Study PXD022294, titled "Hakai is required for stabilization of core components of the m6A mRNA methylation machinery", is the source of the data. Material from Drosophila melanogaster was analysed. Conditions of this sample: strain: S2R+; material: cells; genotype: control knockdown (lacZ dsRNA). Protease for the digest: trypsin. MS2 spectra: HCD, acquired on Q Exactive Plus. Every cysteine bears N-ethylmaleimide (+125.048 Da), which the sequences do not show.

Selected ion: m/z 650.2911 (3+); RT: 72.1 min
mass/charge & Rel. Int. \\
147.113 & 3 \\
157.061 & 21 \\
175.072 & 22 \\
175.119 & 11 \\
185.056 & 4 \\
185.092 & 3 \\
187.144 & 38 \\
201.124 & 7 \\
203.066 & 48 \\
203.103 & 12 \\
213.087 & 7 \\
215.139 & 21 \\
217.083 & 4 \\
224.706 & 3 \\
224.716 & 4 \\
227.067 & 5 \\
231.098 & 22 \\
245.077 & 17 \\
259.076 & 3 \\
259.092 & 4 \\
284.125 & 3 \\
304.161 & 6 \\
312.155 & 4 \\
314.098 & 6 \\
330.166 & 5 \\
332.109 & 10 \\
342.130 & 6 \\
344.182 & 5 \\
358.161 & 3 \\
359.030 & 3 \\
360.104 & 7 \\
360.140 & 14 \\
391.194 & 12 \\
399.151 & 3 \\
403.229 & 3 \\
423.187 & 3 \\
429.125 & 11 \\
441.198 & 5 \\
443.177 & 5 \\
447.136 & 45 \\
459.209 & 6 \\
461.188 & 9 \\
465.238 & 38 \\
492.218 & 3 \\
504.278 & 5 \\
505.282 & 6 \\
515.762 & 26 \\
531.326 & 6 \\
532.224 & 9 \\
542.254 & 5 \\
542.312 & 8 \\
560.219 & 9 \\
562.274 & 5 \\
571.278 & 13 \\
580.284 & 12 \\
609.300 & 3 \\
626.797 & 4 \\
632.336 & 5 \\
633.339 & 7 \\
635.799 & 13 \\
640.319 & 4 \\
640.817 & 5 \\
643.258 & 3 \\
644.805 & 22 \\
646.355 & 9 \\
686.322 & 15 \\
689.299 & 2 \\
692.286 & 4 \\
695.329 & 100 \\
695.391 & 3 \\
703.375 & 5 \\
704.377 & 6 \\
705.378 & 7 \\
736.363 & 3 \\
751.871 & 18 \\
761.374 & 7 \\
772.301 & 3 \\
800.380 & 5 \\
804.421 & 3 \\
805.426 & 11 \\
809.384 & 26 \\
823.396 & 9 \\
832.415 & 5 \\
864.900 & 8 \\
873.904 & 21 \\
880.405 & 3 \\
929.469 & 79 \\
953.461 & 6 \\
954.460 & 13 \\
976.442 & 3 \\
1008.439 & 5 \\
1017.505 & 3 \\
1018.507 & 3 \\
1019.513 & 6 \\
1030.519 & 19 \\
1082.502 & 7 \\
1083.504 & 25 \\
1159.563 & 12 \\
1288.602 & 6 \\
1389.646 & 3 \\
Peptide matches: {"SDEDITEETPADDKVER": 0.99}
Modifications: none; Elemental formula: C78H125N21O37; Monoisotopic mass: 1947.8545 Da; Intensity explained: 77%; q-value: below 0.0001; Protein match: 26S proteasome non-ATPase regulatory subunit 1 (Rpn2, Q9V3P6); Residues: 305-321; Measured neutral mass: 1947.851 Da; Stretches of unproven order: S1-D2
Matched peaks: 175.072: a2+, 175.119: y1+, 185.056: b2-H2O+, 187.144: int IT-CO, 203.066: b2+, 203.103: int TE-CO, 213.087: int TE-H2O, 215.139: int IT, 217.083: int DE-CO, 227.067: int DE-H2O, 231.098: int TE, 245.077: int DE, 259.092: int EE, 284.125: int PAD, 304.161: y2+, 312.155: int DIT-H2O, 314.098: b3-H2O+, 330.166: int DIT, 332.109: b3+, 342.130: int TEE-H2O, 344.182: int ITE, 358.161: int EDI, 360.104: int DED, 360.140: int TEE, 399.151: int PADD, 403.229: y3+, 429.125: b4-H2O+, 447.136: b4+, 459.209: int EDIT, 461.188: int TEET, 465.238: y8++, 515.762: y9++, 531.326: y4+, 532.224: a5+, 560.219: b5+, 571.278: y10-H2O++, 580.284: y10++, 635.799: y11-H2O++, 643.258: b6-H2O+, 644.805: y11++, 646.355: y5+, 686.322: y12-H2O++, 695.329: y12++, 751.871: y13++, 761.374: y6+, 772.301: b7-H2O+, 800.380: y14-H2O++, 809.384: y14++, 832.415: y7+, 864.900: y15-H2O++, 873.904: y15++, 929.469: y8+, 1030.519: y9+, 1159.563: y10+, 1288.602: y11+, 1389.646: y12+